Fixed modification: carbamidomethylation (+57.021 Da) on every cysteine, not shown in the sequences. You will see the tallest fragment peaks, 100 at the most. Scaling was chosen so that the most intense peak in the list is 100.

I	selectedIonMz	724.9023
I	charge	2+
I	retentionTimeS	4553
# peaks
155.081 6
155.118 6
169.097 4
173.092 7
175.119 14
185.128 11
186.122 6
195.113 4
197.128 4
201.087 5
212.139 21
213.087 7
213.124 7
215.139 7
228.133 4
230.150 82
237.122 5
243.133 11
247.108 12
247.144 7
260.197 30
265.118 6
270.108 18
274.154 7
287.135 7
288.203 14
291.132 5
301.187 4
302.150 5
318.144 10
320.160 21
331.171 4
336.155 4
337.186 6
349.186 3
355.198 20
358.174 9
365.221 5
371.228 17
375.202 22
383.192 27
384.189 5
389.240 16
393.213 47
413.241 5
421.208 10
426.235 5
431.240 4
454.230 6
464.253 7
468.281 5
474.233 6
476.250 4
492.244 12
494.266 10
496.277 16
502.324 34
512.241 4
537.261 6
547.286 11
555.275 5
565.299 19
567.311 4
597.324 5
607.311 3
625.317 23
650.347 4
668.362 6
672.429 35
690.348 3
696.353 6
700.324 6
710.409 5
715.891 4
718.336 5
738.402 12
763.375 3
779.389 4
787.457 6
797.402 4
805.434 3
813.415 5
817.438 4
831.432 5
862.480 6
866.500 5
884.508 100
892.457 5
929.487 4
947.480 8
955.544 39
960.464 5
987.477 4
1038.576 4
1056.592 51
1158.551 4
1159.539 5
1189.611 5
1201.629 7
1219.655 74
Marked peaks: 260.197 (y2 +LK) | 389.240 (y3 +E) | 502.324 (y4 +I) | 672.429 (y6 +GI) | 787.457 (y7 +D) | 884.508 (y8 +P) | 955.544 (y9 +A) | 1056.592 (y10 +T) | 1219.655 (y11 +Y) | 230.150 (b2 +TK) | 393.213 (b3 +Y) | 565.299 (b5 +TA) | 947.480 (b9) | 1189.611 (b11 +IE) | 371.228 (y3-H2O) | 866.500 (y8-H2O) | 1038.576 (y10-H2O) | 212.139 (b2-H2O) | 213.124 (b2-NH3) | 375.202 (b3-H2O) | 476.250 (b4-H2O) | 547.286 (b5-H2O) | 365.221 (a3) | 715.891 (parent-H2O²⁺) | 155.081 (int TA-H2O) | 169.097 (int AP) | 173.092 (int TA) | 213.087 (int PD) | 215.139 (int IE-CO) | 237.122 (int YT-CO) | 243.133 (int IE) | 247.108 (int YT-H2O) | 265.118 (int YT) | 270.108 (int PDG) | 318.144 (int YTA-H2O) | 336.155 (int YTA) | 383.192 (int PDGI) | 413.241 (int GIIE) | 464.253 (int KYTA) | 496.277 (int PDGII) | 625.317 (int PDGIIE)
Sequences that fit: {"TKYTAPDGIIELK": "99%"}
Calculated mass: 1447.7922 Da
Precursor error: -1.5 ppm
Share of listed intensity explained: 69%
Bond coverage: 9 of 12
Species: Ruegeria pomeroyi
Observed mass: 1447.790 Da
Order not fixed by the main ion series: T1-K2, G8-I9, L12-K13

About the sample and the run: The study's record names Alteromonas macleodii and Ruegeria pomeroyi DSS-3. Proteins were proteolysed with trypsin. The instrument used was Orbitrap Fusion.